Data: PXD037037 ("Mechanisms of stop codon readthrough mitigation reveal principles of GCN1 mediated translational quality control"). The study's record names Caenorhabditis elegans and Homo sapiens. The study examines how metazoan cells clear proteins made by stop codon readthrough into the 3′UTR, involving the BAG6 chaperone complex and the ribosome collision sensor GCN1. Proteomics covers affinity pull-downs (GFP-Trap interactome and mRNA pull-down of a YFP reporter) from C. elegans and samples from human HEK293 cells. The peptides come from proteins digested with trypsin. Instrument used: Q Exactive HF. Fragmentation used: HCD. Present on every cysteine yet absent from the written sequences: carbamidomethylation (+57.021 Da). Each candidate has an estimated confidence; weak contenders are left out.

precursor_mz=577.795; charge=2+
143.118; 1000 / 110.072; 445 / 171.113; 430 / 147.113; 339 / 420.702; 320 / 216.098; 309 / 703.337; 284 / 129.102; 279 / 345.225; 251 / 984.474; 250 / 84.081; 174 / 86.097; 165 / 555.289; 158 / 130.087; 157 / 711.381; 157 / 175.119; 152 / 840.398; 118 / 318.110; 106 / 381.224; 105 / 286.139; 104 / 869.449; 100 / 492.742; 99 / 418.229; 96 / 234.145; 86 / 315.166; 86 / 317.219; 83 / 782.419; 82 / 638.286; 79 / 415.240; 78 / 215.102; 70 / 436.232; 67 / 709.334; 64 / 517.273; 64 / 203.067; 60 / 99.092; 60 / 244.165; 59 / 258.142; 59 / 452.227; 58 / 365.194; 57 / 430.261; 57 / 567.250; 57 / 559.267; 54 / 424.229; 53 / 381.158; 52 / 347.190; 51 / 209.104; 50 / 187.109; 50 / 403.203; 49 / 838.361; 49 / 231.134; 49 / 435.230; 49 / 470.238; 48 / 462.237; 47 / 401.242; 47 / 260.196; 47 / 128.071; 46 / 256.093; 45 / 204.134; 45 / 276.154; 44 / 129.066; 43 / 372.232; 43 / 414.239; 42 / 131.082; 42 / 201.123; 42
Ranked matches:
- AVDSAGVHAAEK (0.99)
Elemental formula: C48H79N15O18; Calculated mass: 1153.5728 Da; Matched intensity: 61%; Bond coverage: 9 of 11; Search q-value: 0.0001; Species: Caenorhabditis elegans; Observed mass: 1153.575 Da
Explained peaks:
| m/z | ion |
|---|---|
| 84.081 | immonium K-NH3 |
| 110.072 | immonium H |
| 129.066 | int(AG) |
| 129.102 | y1-H2O |
| 130.087 | y1-NH3 |
| 143.118 | a2 |
| 147.113 | y1 |
| 171.113 | b2 |
| 187.109 | int(VD-CO) |
| 203.067 | int(DS) |
| 209.104 | int(HA) |
| 215.102 | int(VD) |
| 216.098 | int(SAG) |
| 258.142 | a3 |
| 276.154 | y2 |
| 286.139 | b3 |
| 315.166 | int(SAGV) |
| 347.190 | y3 |
| 365.194 | int(AGVH) |
| 418.229 | y4 |
| 435.230 | y9++ |
| 492.742 | y10++ |
| 555.289 | y5 |
| 711.381 | y7 |
| 782.419 | y8 |
| 869.449 | y9 |
| 984.474 | y10 |